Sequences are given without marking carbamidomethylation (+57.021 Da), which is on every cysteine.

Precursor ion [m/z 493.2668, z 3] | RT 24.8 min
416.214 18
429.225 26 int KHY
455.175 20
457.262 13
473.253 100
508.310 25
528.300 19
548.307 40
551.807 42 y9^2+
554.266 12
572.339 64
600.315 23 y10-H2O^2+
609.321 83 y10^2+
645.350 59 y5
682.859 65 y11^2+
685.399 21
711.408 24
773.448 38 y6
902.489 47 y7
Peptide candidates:
1) LFDTVEKHYGIR (99%)
Molecular formula: C68H104N18O19
Calculated mass: 1476.7725 Da
Measured neutral mass: 1476.779 Da
Residues whose order the peaks leave open: T4-V5, H8-R12

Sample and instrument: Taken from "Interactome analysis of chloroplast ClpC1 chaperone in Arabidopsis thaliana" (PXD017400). Sample organism: Arabidopsis thaliana. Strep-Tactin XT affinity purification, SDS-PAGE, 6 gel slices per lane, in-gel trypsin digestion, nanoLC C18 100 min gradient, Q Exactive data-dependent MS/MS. Conditions of this sample: material: rosette leaf, StrepTactin affinity eluate. Digestion was done with trypsin. The mass spectrometer was Q Exactive.